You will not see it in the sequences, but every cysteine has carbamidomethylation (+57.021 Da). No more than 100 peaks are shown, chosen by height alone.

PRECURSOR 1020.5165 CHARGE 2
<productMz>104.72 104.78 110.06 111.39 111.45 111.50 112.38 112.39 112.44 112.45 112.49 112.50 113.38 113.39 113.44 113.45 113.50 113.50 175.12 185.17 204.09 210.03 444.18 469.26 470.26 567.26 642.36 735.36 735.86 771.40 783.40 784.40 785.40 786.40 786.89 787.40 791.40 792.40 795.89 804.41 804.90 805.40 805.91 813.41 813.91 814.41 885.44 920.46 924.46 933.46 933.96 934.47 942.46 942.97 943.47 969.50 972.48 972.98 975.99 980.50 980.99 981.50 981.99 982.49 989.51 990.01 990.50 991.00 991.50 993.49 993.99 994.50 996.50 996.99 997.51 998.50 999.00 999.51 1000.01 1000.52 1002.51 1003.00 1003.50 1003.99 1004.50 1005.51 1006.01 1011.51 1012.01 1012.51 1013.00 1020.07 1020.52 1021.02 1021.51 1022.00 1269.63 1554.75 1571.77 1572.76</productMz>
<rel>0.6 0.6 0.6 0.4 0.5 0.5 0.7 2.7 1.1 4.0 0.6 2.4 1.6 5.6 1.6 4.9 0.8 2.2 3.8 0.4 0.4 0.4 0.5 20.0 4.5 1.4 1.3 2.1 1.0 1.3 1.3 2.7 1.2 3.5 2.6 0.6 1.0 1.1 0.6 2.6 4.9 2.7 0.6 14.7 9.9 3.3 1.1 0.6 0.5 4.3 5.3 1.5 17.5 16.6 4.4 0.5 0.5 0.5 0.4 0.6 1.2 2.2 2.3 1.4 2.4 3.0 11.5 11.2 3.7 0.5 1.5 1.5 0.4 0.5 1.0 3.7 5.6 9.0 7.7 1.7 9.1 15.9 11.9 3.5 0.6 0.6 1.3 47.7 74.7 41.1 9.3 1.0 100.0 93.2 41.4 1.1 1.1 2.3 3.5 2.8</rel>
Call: VISDARENSQRVTDFFR
Est. probability: 0.98
Modifications: none
Theoretical neutral mass: 2039.0185 Da
Bond coverage: 8 of 16
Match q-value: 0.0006
Precursor neutral mass: 2039.018 Da
Residues whose order the peaks leave open: V1-D4, A5-R6, Q10-R11, V12-D14
Peaks accounted for:
- 175.12: y1
- 185.17: a2
- 469.26: y3
- 470.26: y3 13C
- 567.26: y4-NH3
- 642.36: b6
- 771.40: b7
- 784.40: y6
- 785.40: y6 13C
- 786.40: b14 2+
- 804.41: y13-H2O 2+
- 804.90: y13-NH3 2+
- 805.40: y13-NH3 2+ 13C
- 805.91: y13-NH3 2+ 13C2
- 813.41: y13 2+
- 813.91: y13 2+ 13C
- 814.41: y13 2+ 13C2
- 885.44: b8
- 924.46: b16-H2O 2+
- 933.46: b16 2+
- 933.96: b16 2+ 13C
- 934.47: b16 2+ 13C2
- 972.48: b9
- 1011.51: precursor-H2O 2+
- 1012.01: precursor-NH3 2+
- 1012.51: precursor-NH3 2+ 13C
- 1013.00: precursor-NH3 2+ 13C2
- 1020.52: precursor 2+
- 1021.02: precursor 2+ 13C
- 1021.51: precursor 2+ 13C2
- 1269.63: y10
- 1571.77: b14

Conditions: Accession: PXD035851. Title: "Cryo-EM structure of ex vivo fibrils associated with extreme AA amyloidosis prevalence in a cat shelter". The sample was obtained from Felis catus. Recorded for this sample: strain: domestic short hair; material: kidney; health: AA amyloidosis with renal failure; setting: animal shelter. The proteins underwent trypsin digestion. The spectra come from Q Exactive, and fragmentation was by HCD.